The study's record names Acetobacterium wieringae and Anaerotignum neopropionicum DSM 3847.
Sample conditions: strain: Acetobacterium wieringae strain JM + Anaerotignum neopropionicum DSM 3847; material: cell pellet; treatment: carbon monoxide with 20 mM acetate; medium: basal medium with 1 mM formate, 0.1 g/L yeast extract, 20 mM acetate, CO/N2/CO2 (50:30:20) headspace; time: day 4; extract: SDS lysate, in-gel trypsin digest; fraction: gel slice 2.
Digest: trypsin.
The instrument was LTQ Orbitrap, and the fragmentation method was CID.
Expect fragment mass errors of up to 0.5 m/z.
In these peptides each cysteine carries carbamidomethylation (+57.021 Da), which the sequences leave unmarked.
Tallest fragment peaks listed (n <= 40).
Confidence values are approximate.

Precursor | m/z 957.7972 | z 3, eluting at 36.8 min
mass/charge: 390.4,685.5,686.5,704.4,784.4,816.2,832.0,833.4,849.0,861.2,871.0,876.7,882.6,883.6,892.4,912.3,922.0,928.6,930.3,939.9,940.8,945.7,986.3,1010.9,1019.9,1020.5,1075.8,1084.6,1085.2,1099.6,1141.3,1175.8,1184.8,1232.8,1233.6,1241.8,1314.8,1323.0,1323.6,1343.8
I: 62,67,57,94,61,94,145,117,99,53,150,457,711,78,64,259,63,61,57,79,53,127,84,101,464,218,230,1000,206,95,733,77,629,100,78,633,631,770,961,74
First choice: IIYNSLEESCTEEELEVLKECGVK
P(correct): 90%
Mods: only the fixed ones | Formula: C122H199N29O46S2 | Precursor mass error: +4.6 ppm | Intensity explained: 59% | Backbone bonds with an ion: 7 of 23 | From protein: Tetrahydromethanopterin S-methyltransferase subunit H (ACWI_08990, A0A1F2PL57) | Location: 126-149 | Species: Acetobacterium wieringae | Observed mass: 2870.370 Da | Residues the ladder does not order: E7-S9, T11-K24
Labelled peaks:
b3	390.4
b6	704.4
b7-17 or y7-17	816.2
y14^2	832.0
y7 or b7	833.4
y22^3	882.6
y15^2	912.3
b17-18^2 or y17-18^2	1010.9
y17^2 or b17^2	1019.9
y18^2	1084.6
y19^2	1141.3
y20^2	1184.8
y21-18^2	1232.8
y21^2	1241.8
y22^2	1323.0